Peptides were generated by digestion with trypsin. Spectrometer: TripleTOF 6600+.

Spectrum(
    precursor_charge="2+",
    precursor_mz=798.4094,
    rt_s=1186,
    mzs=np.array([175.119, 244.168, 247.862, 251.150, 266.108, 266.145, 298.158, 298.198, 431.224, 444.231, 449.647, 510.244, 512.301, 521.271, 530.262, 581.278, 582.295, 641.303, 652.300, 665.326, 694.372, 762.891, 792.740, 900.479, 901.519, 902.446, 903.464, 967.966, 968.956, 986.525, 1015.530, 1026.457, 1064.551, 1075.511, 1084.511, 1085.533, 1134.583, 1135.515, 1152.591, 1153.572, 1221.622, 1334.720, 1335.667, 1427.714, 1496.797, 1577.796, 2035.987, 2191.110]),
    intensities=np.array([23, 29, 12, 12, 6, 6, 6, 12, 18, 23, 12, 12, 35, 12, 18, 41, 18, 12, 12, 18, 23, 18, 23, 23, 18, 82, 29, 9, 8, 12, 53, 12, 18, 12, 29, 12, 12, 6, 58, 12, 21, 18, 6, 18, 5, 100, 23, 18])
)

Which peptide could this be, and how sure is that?
APGFAHLGAFDHISR
Conf.: secure

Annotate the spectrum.
902.446 [y8+]; 1152.591 [y10+]; 1015.530 [y9+]; 581.278 [b6+]; 512.301 [y4+]; 1084.511 [b11+]; 175.119 [y1+]; 444.231 [b5+]; 694.372 [b7+]; 762.891 [y14++]; 1427.714 [y13+]; 251.150 [int(HL)]; 510.244 [int(PGFAH)]; 1134.583 [y10-H2O+]

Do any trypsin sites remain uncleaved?
None.

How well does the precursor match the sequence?
From the calculated m/z, 798.4075, an error of +2.4 ppm follows.

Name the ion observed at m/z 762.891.
The ion at m/z 762.891 is y14++, corresponding to the last 14 residues (PGFAHLGAFDHISR), charge 2+.

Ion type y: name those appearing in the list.
y1, y4, y8, y9, y10, y13 and y14.